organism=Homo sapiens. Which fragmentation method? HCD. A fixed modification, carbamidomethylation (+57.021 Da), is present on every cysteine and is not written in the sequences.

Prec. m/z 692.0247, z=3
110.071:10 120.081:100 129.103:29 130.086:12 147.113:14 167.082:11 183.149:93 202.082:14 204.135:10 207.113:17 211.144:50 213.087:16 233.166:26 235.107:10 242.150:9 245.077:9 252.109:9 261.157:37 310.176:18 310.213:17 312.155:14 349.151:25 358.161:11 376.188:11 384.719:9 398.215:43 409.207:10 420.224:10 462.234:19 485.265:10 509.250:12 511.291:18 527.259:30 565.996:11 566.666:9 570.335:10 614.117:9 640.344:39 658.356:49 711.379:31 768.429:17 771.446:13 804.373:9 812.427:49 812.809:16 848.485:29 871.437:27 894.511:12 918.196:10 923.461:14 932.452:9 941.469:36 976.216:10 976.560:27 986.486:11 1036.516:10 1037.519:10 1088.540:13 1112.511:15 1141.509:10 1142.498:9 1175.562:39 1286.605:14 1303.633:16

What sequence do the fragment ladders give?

The precursor ion (m/z 692.0247, charge 3+) has a neutral mass of 2073.052 Da.

From the C-terminus, the y series, with water plus one proton (19.018) as its origin:
y1 147.113: +128.095 = K
y2 261.157: +114.044 = N
y3 398.215: +137.058 = H
y4 527.259: +129.044 = E
y5 640.344: +113.085 = L/I
y6 711.379: +71.035 = A
y7 812.427: +101.048 = T
y8 941.469: +129.042 = E
y9 1088.540: +147.071 = F
y10 1175.562: +87.022 = S
y11 1303.633: +128.071 = Q
The last y ion falls 770.43 short of MH+, which corresponds to a gap (residues unknown)

b-ion ladder, read starting at the N-terminus, from a single proton (1.007):
b2 211.144: +210.137 = possibly L/I + P
b3 310.213: +99.069 = V
b5 511.291: +201.078 = possibly N + S
b6 658.356: +147.065 = F
b7 771.446: +113.090 = L/I

These steps get as far as <gap 210.137>V<gap 201.078>FLQSFETALEHNK, leaving the gaps open. Each L may be isoleucine.

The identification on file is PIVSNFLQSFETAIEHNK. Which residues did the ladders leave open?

210.137 = PI (calculated 210.137)
201.078 = SN (calculated 201.075)
Whole peptide: calculated 2073.053 Da, measured 2073.052.

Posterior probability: 99%
Peak assignments: 110.071: immonium H, 120.081: immonium F, 129.103: y1-H2O+, 130.086: y1-NH3+, 147.113: y1+, 183.149: a2+, 202.082: SN internal, 207.113: SF-CO internal, 211.144: b2+, 235.107: SF internal, 242.150: LQ internal, 252.109: HN internal, 261.157: y2+, 310.213: b3+, 349.151: SNF internal, 398.215: y3+, 462.234: y8-H2O++, 509.250: y4-H2O+, 511.291: b5+, 527.259: y4+, 640.344: y5+, 658.356: b6+, 711.379: y6+, 771.446: b7+, 812.427: y7+, 923.461: y8-H2O+, 941.469: y8+, 1088.540: y9+, 1175.562: y10+, 1286.605: y11-NH3+, 1303.633: y11+